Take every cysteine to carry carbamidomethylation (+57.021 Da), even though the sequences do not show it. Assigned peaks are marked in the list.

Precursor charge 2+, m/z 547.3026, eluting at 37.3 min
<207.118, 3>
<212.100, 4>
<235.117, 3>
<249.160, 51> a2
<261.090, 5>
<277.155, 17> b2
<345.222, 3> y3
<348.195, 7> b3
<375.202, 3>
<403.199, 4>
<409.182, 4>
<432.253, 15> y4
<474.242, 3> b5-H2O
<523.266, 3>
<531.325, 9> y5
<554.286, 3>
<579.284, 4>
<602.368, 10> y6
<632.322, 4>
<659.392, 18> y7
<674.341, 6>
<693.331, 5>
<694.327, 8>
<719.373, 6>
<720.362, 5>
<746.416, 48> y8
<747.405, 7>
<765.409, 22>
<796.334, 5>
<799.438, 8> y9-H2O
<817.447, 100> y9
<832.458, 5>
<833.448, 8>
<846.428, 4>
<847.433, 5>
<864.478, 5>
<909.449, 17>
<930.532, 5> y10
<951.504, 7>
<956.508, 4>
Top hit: YLASGAVSAVR [very strong]
Mods: none
Calculated mass: 1092.5928 Da
Explained intensity: 65%
Observed mass: 1092.591 Da

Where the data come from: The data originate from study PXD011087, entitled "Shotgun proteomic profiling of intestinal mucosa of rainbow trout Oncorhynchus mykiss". Origin (species): Oncorhynchus mykiss. Sample details: material: posterior intestinal mucosa; treatment: Yersinia ruckeri biotype 2 (A7959-11) bath exposure; time: 3 days post exposure; extract: FASP tryptic digest. Proteins were digested with trypsin. MS used: TripleTOF 5600.